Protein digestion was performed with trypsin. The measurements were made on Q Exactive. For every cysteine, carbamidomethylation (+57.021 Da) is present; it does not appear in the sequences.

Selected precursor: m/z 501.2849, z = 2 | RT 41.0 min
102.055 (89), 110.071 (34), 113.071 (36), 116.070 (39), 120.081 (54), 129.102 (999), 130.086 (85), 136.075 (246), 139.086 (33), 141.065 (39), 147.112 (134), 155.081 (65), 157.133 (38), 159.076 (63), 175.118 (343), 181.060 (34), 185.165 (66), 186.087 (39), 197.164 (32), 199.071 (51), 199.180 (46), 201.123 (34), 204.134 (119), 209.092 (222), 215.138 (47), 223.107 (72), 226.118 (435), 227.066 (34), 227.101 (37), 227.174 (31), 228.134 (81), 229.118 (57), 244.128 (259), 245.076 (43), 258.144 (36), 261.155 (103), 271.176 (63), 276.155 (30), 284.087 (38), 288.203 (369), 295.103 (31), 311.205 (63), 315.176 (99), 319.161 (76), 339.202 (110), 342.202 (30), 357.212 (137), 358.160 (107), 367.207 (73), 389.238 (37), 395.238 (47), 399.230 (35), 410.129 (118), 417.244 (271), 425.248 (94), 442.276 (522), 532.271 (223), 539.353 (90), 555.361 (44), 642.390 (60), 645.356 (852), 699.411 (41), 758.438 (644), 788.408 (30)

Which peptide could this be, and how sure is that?
DKILDEIR
Estimated confidence: very high

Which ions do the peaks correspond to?
immonium E: 102.055
y1: 175.118
internal-IL-CO: 199.180
internal-LD-CO: 201.123
b2-H2O: 226.118
internal-DE-H2O: 227.066
b2-NH3: 227.101
internal-IL: 227.174
internal-LD: 229.118
b2: 244.128
internal-DE: 245.076
y2-NH3: 271.176
y2: 288.203
b3-H2O: 339.202
internal-ILD: 342.202
b3: 357.212
internal-LDE: 358.160
y3-H2O: 399.230
y3: 417.244
y4: 532.271
y5: 645.356
y6: 758.438

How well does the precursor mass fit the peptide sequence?
The theoretical value, m/z 501.2849, yields a relative error of -0.1 ppm.

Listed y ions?
y1, y2, y3, y4, y5 and y6.

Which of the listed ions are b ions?
b2 and b3.